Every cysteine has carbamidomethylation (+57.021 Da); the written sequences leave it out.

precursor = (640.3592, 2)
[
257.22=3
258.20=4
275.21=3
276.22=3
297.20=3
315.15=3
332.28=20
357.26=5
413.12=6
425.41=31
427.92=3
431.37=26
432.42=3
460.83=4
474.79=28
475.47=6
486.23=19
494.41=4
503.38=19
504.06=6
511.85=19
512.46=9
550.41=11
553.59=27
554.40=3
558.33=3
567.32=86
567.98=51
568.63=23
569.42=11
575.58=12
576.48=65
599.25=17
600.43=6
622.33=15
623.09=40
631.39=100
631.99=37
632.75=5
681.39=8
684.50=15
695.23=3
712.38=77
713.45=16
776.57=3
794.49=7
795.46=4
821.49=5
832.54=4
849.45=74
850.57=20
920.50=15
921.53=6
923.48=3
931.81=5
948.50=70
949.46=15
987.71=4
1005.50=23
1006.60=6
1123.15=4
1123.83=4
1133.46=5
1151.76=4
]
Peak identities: 275.21 -> y2 +QK, 332.28 -> y3 +G, 431.37 -> y4 +V, 681.39 -> y6 +IH, 794.49 -> y7 +L, 923.48 -> y8 +E, 357.26 -> b3 +RAE, 486.23 -> b4 +E, 599.25 -> b5 +L, 712.38 -> b6 +I, 849.45 -> b7 +H, 425.41 -> b7 2+, 948.50 -> b8 +V, 474.79 -> b8 2+, 1005.50 -> b9 +G, 503.38 -> b9 2+, 1133.46 -> b10 +Q, 567.32 -> b10 2+, 257.22 -> y2-H2O, 258.20 -> y2-NH3, 315.15 -> y3-NH3, 832.54 -> b7-NH3, 821.49 -> a7, 920.50 -> a8, 631.39 -> parent-H2O 2+, 432.42 -> y4 M+1, 600.43 -> b5 M+1, 713.45 -> b6 M+1, 795.46 -> y7 M+1, 850.57 -> b7 M+1, 949.46 -> b8 M+1, 1006.60 -> b9 M+1
Best match: RAEELIHVGQK
Confidence: confident, 99%
Next best: none in contention
Bonds covered: 8 of 10; Measured neutral mass: 1278.704 Da; Order taken from the database: R1-E3

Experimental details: Sampled organism(s): Oryza sativa. Recorded for this sample: material: undifferentiated cultured cells; extract: tryptic digest. Proteins were cut into peptides with trypsin. Instrument for these spectra: LTQ Orbitrap. Fragment m/z values are accurate only to about 0.5.